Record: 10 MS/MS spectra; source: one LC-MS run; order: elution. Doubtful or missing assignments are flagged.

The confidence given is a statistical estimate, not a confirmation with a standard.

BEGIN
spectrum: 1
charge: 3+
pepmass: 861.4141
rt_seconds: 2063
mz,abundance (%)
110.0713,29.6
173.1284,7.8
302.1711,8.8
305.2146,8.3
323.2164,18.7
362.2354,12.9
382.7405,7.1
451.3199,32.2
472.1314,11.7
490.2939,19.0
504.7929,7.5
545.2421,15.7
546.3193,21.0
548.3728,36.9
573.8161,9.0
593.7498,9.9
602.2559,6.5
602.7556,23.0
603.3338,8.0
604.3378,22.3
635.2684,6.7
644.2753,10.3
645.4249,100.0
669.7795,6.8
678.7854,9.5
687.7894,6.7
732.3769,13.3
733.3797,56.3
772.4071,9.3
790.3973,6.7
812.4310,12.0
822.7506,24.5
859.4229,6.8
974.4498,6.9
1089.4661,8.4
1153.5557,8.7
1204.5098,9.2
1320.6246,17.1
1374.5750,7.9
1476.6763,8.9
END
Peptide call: [TMTpro]-GPSPEGSSSTESS[Phospho]PEHPPK[TMTpro]
Confidence: 60%
Alternative assignments: [TMTpro]-GPSPEGSSSTES[Phospho]SPEHPPK[TMTpro] (15%); [TMTpro]-GPSPEGS[Phospho]SSTESSPEHPPK[TMTpro] (5%); [TMTpro]-GPSPEGSS[Phospho]STESSPEHPPK[TMTpro] (5%)
Assigned peaks, taking the likeliest candidate:
* 110.07 = immonium H
* 305.21 = cleaved tag
* 323.22 = y3++
* 362.24 = b1
* 451.32 = y1
* 504.79 = y6++
* 546.32 = b3
* 548.37 = y2
* 645.42 = y3
* 1320.62 = b11
* 1476.68 = b13-H3PO4

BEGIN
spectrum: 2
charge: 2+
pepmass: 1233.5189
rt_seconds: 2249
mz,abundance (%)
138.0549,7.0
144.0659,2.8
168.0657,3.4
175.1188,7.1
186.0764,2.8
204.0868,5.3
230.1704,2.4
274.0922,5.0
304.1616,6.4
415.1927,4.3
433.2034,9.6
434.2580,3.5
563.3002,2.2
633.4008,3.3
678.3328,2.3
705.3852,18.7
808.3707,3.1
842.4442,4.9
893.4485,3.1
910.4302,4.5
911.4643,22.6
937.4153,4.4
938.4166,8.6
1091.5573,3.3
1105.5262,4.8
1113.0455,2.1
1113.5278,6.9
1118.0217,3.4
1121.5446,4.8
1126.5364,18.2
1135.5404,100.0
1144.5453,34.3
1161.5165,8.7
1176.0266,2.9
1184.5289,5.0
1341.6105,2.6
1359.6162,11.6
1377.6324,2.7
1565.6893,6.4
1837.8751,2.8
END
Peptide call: [TMTpro]-ERDHS[Phospho]PTPSVFNS[Phospho]DEER
Confidence: 40%
Alternative assignments: [TMTpro]-ERDHS[Phospho]PTPS[Phospho]VFNSDEER (35%); [TMTpro]-ERDHS[Phospho]PT[Phospho]PSVFNSDEER (20%)
Assigned peaks, taking the likeliest candidate:
* 175.12 = y1
* 304.16 = y2
* 415.19 = y3-H2O
* 433.20 = y3
* 434.26 = b1
* 705.39 = b3
* 842.44 = b4
* 911.46 = b5-H3PO4
* 1161.52 = y10-H3PO4
* 1184.53 = precursor-H3PO4++
* 1359.62 = y12-H3PO4

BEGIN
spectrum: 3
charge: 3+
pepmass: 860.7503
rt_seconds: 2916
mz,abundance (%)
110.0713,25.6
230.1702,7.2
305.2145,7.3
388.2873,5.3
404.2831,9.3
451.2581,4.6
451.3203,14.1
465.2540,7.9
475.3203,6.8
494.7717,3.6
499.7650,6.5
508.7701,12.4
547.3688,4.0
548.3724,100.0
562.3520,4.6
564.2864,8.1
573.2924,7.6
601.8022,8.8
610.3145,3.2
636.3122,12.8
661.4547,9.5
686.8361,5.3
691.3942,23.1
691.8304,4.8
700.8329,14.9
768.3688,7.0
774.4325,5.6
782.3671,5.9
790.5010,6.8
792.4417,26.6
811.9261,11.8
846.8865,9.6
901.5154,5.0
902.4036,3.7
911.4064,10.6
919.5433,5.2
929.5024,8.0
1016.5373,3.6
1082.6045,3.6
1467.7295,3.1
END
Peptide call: [TMTpro]-VASETHSEGS[Phospho]EYEELPK[TMTpro]
Confidence: 98%
PTMs: a TMTpro tag on the N-terminus, phosphorylation on S10 and a TMTpro tag on K17; Theoretical neutral mass: 2579.2289 Da
Assigned peaks:
* 110.07 = immonium H
* 305.21 = cleaved tag
* 404.28 = b1
* 451.32 = y1
* 465.25 = b6++
* 475.32 = b2
* 499.77 = b7-H2O++
* 508.77 = b7++
* 548.37 = y2
* 562.35 = b3
* 564.29 = b8-H2O++
* 573.29 = b8++
* 601.80 = b9++
* 636.31 = b10-H3PO4++
* 661.45 = y3
* 691.39 = b4
* 700.83 = b11-H3PO4++
* 774.43 = b5-H2O
* 782.37 = b12-H3PO4++
* 790.50 = y4
* 792.44 = b5
* 846.89 = b13-H3PO4++
* 911.41 = b14-H3PO4++
* 919.54 = y5
* 929.50 = b6
* 1016.54 = b7
* 1082.60 = y6

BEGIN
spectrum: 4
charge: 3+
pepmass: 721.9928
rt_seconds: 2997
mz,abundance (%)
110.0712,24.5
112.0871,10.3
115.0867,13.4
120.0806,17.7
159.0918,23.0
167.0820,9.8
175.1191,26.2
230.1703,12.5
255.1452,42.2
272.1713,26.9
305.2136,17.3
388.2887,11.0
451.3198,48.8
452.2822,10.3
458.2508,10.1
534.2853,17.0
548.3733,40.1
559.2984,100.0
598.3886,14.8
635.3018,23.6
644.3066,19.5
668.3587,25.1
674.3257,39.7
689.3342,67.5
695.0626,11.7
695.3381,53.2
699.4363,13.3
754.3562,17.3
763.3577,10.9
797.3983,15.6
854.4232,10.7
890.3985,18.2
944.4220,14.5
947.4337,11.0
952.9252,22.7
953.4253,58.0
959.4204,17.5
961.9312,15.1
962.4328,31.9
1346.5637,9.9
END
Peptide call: [TMTpro]-FSEEGPRS[Phospho]TDDTWPR
Confidence: 95%
PTMs: a TMTpro tag on the N-terminus and phosphorylation on S8; Theoretical neutral mass: 2162.9595 Da
Assigned peaks:
* 112.09 = immonium R-NH3
* 120.08 = immonium F
* 159.09 = immonium W
* 175.12 = y1
* 255.15 = y2-NH3
* 272.17 = y2
* 305.21 = cleaved tag
* 452.28 = b1
* 458.25 = y3
* 559.30 = y4
* 635.30 = y11-H3PO4++
* 668.36 = b3
* 674.33 = y5
* 689.33 = precursor-H3PO4+++
* 754.36 = b11-H3PO4++
* 797.40 = b4
* 854.42 = b5
* 890.40 = y7
* 959.42 = y8-H3PO4

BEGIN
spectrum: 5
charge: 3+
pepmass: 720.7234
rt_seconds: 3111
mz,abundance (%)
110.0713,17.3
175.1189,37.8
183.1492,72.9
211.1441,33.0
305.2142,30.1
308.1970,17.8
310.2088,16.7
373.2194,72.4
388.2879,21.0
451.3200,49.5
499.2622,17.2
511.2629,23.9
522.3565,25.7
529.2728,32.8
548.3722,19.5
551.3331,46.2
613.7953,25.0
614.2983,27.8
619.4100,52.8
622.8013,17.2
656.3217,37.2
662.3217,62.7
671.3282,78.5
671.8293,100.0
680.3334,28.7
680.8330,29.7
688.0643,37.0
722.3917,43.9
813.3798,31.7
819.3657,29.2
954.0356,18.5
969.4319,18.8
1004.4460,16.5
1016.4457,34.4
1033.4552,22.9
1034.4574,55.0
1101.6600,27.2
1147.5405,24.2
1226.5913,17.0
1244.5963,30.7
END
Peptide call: [TMTpro]-RGILLEDGSES[Phospho]PAK[TMTpro]
Confidence: 90%
PTMs: a TMTpro tag on the N-terminus, phosphorylation on S11 and a TMTpro tag on K14; Theoretical neutral mass: 2159.1484 Da
Assigned peaks:
* 305.21 = cleaved tag
* 310.21 = y3++
* 451.32 = y1
* 522.36 = y2
* 551.33 = b7++
* 619.41 = y3
* 688.06 = precursor-H3PO4+++
* 722.39 = b11-H3PO4++
* 1101.66 = b7

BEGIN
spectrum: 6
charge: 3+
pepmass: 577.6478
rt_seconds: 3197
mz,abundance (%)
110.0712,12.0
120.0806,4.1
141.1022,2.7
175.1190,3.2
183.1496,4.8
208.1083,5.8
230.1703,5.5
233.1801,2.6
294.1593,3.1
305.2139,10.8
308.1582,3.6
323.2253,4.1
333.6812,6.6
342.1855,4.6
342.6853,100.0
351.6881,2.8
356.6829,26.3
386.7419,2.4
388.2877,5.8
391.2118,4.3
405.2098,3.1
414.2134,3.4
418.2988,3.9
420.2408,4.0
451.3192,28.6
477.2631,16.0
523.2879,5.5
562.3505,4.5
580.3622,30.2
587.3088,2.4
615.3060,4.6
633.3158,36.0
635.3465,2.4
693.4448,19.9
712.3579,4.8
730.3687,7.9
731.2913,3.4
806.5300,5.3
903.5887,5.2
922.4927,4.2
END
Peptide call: [TMTpro]-DGSS[Phospho]PPLLEK[TMTpro]
Confidence: 80%
Alternative assignments: [TMTpro]-DGS[Phospho]SPPLLEK[TMTpro] (20%)
Assigned peaks, taking the likeliest candidate:
* 305.21 = cleaved tag
* 420.24 = b1
* 451.32 = y1
* 477.26 = b2
* 562.35 = y2-H2O
* 580.36 = y2
* 633.32 = b4-H3PO4
* 693.44 = y3
* 730.37 = b5-H3PO4
* 731.29 = b4
* 806.53 = y4
* 903.59 = y5

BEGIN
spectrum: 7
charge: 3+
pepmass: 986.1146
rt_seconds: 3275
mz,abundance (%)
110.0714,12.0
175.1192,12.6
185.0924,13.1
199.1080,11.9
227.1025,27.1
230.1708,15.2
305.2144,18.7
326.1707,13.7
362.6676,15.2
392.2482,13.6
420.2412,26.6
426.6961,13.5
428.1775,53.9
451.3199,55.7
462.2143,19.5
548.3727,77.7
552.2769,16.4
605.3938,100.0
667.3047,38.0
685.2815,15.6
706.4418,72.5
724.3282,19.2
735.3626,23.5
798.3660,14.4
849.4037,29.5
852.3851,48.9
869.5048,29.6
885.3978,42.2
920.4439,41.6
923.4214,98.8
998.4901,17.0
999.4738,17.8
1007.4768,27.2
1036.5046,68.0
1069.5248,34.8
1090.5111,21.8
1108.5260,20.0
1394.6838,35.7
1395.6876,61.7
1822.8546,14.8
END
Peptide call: [TMTpro]-DWENASTTS[Phospho]SVAS[Phospho]GTEYTGPK[TMTpro]
Confidence: 20%
Alternative assignments: [TMTpro]-DWENASTTSS[Phospho]VAS[Phospho]GTEYTGPK[TMTpro] (20%); [TMTpro]-DWENASTTS[Phospho]S[Phospho]VASGTEYTGPK[TMTpro] (10%); [TMTpro]-DWENASTTS[Phospho]SVASGT[Phospho]EYTGPK[TMTpro] (10%)
Assigned peaks, taking the likeliest candidate:
* 305.21 = cleaved tag
* 392.25 = a1
* 420.24 = b1
* 451.32 = y1
* 548.37 = y2
* 605.39 = y3
* 706.44 = y4
* 735.36 = b3
* 849.40 = b4
* 869.50 = y5
* 920.44 = b5
* 1007.48 = b6
* 1090.51 = b7-H2O
* 1108.53 = b7

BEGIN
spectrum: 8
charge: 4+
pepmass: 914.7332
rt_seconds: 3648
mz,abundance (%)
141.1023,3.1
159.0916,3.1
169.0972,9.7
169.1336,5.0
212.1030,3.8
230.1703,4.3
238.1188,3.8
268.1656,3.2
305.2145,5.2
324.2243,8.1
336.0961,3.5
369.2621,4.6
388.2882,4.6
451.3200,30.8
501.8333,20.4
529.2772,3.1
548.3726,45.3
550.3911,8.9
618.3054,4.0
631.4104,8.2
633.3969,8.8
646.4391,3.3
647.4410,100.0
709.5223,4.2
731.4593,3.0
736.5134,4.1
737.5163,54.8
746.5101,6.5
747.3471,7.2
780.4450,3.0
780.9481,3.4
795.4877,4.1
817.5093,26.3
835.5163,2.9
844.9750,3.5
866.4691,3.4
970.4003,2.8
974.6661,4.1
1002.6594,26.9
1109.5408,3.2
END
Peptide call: [TMTpro]-K[TMTpro]PPAPPS[Phospho]PVQSQSPSTNWS[Phospho]PAVPVK[TMTpro]
Confidence: 50%
Alternative assignments: [TMTpro]-K[TMTpro]PPAPPS[Phospho]PVQSQS[Phospho]PSTNWSPAVPVK[TMTpro] (25%); [TMTpro]-K[TMTpro]PPAPPS[Phospho]PVQSQSPS[Phospho]TNWSPAVPVK[TMTpro] (5%)
Assigned peaks, taking the likeliest candidate:
* 141.10 = internal PA-CO
* 159.09 = immonium W
* 169.10 = internal PA
* 268.17 = internal PAV
* 305.21 = cleaved tag
* 324.22 = y3++
* 336.10 = internal S[Phospho]PA
* 369.26 = b1++
* 451.32 = y1
* 501.83 = b4++
* 550.39 = y2
* 633.40 = b7-H3PO4++
* 647.44 = y3
* 709.52 = a1
* 731.46 = b9-H3PO4++
* 737.52 = b1
* 746.51 = y4
* 780.45 = b9++
* 780.95 = b9++ M+1
* 795.49 = b10-H3PO4++
* 974.67 = a4
* 1002.66 = b4

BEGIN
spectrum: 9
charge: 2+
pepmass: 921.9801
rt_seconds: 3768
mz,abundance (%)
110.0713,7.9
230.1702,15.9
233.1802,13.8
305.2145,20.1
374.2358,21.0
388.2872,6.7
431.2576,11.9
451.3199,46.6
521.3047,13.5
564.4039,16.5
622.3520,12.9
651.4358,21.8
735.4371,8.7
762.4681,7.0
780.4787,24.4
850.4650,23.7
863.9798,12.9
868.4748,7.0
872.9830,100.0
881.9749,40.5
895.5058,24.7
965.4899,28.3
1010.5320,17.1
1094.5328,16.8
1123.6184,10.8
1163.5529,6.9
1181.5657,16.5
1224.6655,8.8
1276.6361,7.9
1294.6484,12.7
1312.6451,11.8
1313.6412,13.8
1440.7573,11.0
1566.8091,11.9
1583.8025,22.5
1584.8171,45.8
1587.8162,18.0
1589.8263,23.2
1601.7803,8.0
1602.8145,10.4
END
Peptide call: [TMTpro]-S[Phospho]FTLDDESLK[TMTpro]
Confidence: 90%
PTMs: a TMTpro tag on the N-terminus, phosphorylation on S1 and a TMTpro tag on K10; Theoretical neutral mass: 1841.9309 Da
Assigned peaks:
* 305.21 = cleaved tag
* 451.32 = y1
* 521.30 = b2-H3PO4
* 564.40 = y2
* 622.35 = b3-H3PO4
* 651.44 = y3
* 735.44 = b4-H3PO4
* 762.47 = y4-H2O
* 780.48 = y4
* 850.47 = b5-H3PO4
* 872.98 = precursor-H3PO4++
* 895.51 = y5
* 965.49 = b6-H3PO4
* 1010.53 = y6
* 1094.53 = b7-H3PO4
* 1123.62 = y7
* 1181.57 = b8-H3PO4
* 1224.67 = y8
* 1294.65 = b9-H3PO4

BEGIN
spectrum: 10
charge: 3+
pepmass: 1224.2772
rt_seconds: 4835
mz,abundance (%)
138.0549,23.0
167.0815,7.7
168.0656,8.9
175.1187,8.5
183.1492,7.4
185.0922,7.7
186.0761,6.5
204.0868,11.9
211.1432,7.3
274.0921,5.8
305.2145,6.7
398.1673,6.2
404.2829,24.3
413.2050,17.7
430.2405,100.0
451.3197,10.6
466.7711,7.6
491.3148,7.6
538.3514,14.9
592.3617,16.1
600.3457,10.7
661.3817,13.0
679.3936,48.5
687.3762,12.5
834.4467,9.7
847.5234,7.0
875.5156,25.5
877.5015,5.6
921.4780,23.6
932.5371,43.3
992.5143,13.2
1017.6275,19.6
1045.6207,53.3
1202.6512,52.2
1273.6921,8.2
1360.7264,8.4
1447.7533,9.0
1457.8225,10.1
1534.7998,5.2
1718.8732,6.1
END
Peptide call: [TMTpro]-VSTSPVGLPSIDPSGSS[Phospho]PSSSSAPLASFSGIPGTR
Confidence: 60%
Alternative assignments: [TMTpro]-VSTSPVGLPSIDPS[Phospho]GSSPSSSSAPLASFSGIPGTR (20%); [TMTpro]-VSTSPVGLPSIDPSGS[Phospho]SPSSSSAPLASFSGIPGTR (15%)
Assigned peaks, taking the likeliest candidate:
* 167.08 = internal SP-H2O
* 175.12 = y1
* 183.15 = internal LP-CO
* 185.09 = internal SP
* 211.14 = internal LP
* 305.21 = cleaved tag
* 404.28 = b1
* 413.21 = internal PSID
* 430.24 = y4
* 491.31 = b2
* 592.36 = b3
* 600.35 = y6
* 661.38 = b4-H2O
* 679.39 = b4
* 687.38 = y7
* 834.45 = y8
* 847.52 = a6
* 875.52 = b6
* 921.48 = y9
* 932.54 = b7
* 992.51 = y10
* 1017.63 = a8
* 1045.62 = b8
* 1202.65 = y12
* 1273.69 = y13
* 1360.73 = y14
* 1447.75 = y15
* 1457.82 = b12
* 1718.87 = y18

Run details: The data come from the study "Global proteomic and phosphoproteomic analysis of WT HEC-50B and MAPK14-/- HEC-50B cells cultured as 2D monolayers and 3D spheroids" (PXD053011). The biological source of the sample is Homo sapiens. Proteins were proteolysed with trypsin. Mass spectrometer: Orbitrap Exploris 480. Fragmentation method: HCD.